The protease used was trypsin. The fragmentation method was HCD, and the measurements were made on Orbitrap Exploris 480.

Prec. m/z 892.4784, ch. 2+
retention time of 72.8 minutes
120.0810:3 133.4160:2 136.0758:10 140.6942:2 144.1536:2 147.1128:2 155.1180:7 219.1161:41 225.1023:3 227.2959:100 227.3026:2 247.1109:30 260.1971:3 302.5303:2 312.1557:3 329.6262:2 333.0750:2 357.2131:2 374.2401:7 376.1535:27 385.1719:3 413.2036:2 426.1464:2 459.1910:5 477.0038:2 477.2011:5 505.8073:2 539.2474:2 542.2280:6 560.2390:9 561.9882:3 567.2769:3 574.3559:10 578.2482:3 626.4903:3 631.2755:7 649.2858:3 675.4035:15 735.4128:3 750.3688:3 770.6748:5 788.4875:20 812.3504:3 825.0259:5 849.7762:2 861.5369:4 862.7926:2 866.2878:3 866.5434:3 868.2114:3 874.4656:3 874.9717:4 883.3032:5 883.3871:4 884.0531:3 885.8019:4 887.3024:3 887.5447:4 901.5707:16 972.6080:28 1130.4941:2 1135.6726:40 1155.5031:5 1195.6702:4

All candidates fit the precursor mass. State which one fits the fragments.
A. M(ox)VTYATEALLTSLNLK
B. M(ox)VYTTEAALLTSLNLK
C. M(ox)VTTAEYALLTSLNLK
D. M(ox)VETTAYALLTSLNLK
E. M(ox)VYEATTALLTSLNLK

The answer is M(ox)VETTAYALLTSLNLK, option D.

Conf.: 99%
Ions assigned: 136.0758 [Imm-Y] | 147.1128 [y1] | 219.1161 [a2] | 247.1109 [b2] | 260.1971 [y2] | 312.1557 [b3-CH4SO] | 357.2131 [y3-NH3] | 374.2401 [y3] | 376.1535 [b3] | 413.2036 [b4-CH4SO] | 459.1910 [b4-H2O] | 477.2011 [b4] | 560.2390 [b5-H2O] | 574.3559 [y5] | 578.2482 [b5] | 631.2755 [b6-H2O] | 649.2858 [b6] | 675.4035 [y6] | 788.4875 [y7] | 812.3504 [b7] | 883.3871 [b8] | 901.5707 [y8] | 972.6080 [y9] | 1135.6726 [y10]